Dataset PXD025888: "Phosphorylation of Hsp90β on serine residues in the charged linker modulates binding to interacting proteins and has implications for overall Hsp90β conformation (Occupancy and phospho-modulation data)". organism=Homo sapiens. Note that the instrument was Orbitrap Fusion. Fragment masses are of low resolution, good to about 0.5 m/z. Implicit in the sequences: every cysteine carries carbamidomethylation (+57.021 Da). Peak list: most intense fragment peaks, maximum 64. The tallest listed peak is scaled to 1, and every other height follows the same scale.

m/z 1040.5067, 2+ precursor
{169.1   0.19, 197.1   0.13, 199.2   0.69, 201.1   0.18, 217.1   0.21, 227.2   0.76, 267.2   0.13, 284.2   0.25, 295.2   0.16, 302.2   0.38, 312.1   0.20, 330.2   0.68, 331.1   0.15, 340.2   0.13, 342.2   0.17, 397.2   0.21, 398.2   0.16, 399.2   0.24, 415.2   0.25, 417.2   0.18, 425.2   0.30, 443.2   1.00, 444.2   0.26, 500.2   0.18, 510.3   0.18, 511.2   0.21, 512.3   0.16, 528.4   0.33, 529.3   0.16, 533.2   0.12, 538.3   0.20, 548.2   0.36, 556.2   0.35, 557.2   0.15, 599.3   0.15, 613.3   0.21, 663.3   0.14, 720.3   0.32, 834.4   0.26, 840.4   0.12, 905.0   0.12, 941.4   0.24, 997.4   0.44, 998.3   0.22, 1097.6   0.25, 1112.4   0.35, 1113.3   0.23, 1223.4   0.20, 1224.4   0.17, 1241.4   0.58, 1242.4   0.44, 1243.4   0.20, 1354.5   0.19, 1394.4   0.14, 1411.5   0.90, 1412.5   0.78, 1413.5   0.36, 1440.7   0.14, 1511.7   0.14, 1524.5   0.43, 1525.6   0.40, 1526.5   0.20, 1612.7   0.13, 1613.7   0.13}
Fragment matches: 302.2 y(2) +FK[Label:13C(6)15N(2)]; 417.2 y(3) +D; 548.2 y(4) +M; 663.3 y(5) +D; 720.3 y(6) +G; 834.4 y(7) +N; 997.4 y(8) +Y; 1112.4 y(9) +D; 1241.4 y(10) +E; 1354.5 y(11) +I; 1411.5 y(12) +G; 1524.5 y(13) +L; 227.2 b(2) +LL; 443.2 b(4) +TD; 556.2 b(5) +I; 284.2 y(2)-H2O; 399.2 y(3)-H2O; 1223.4 y(10)-H2O; 1394.4 y(12)-NH3; 425.2 b(4)-H2O; 538.3 b(5)-H2O; 199.2 a(2); 415.2 a(4); 444.2 b(4) 13C; 557.2 b(5) 13C; 998.3 y(8) 13C; 1113.3 y(9) 13C; 1242.4 y(10) 13C; 1412.5 y(12) 13C; 1525.6 y(13) 13C
Candidate: LLTDILGIEDYNGDMDFK[Label:13C(6)15N(2)]
Estimated confidence: 99%
Alternative assignments: -
Chemical formula: C86[13C]6H142N18[15N]2O32S | Calculated monoisotopic mass: 2078.9962 Da | Precursor error: +1.3 ppm | Cleavages seen: 14 of 17 | From protein: Polyribonucleotide nucleotidyltransferase 1, mitochondrial (PNPT1, Q8TCS8) | Residues: 529-546 | Taxon: Homo sapiens | Measured neutral mass: 2078.999 Da | Order not fixed by the main ion series: T3-D4, F17-K18